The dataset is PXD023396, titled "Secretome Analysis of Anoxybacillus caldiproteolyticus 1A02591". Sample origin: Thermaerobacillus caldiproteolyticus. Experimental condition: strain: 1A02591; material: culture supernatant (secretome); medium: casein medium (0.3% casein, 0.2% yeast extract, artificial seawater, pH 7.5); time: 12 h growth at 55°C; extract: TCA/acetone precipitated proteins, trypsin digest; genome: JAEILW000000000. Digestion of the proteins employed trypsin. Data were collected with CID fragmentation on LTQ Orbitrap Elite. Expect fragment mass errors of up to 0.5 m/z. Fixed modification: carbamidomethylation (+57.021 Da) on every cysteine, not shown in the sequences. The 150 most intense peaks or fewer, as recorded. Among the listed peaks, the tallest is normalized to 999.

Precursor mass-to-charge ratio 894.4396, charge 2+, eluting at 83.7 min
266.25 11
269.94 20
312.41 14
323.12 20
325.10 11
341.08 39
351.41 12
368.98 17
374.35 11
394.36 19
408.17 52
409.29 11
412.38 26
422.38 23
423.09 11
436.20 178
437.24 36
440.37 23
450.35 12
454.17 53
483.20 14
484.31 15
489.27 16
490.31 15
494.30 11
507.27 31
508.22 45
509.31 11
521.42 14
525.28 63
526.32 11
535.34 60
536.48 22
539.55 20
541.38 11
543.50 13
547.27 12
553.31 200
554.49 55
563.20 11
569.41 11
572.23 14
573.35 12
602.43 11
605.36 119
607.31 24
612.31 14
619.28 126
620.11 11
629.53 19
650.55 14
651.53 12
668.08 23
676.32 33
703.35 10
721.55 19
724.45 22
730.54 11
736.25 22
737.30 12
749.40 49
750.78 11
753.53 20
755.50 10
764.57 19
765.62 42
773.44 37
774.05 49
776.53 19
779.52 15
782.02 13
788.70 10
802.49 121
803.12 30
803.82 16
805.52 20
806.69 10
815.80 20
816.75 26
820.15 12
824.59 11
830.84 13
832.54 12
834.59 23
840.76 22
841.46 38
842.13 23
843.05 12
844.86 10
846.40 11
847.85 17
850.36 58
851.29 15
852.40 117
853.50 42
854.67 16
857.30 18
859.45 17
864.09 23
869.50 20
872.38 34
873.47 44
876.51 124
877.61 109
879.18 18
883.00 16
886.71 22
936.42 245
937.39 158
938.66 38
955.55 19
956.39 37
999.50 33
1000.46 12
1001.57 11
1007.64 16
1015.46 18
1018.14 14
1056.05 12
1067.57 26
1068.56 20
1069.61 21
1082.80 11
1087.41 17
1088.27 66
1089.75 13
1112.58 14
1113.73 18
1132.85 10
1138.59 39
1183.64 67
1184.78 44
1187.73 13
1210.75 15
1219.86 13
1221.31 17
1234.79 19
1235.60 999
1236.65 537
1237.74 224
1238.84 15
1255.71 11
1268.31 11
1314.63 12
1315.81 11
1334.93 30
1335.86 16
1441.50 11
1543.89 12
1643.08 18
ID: LAGPDVPAMPYAPTMEK
Estimated confidence: near certain
PTMs: none
Calculated mass: 1786.8634 Da
Precursor mass error: +0.7 ppm
Share of listed intensity explained: 53%
Species: Thermaerobacillus caldiproteolyticus
Stretches of unproven order: L1-A2, P4-D5, P10-Y11, T14-K17
Explained peaks: 436.20 = b5-H2O; 454.17 = b5; 508.22 = y4; 509.31 = y4 13C; 525.28 = a6; 535.34 = b6-H2O; 536.48 = b6-H2O 13C; 553.31 = b6; 554.49 = b6 13C; 605.36 = y5; 676.32 = y6; 774.05 = y14^2; 802.49 = y15^2; 852.40 = b9; 853.50 = b9 13C; 936.42 = y8; 937.39 = y8 13C; 1067.57 = y9; 1068.56 = y9 13C; 1138.59 = y10; 1183.64 = b12; 1184.78 = b12 13C; 1235.60 = y11; 1236.65 = y11 13C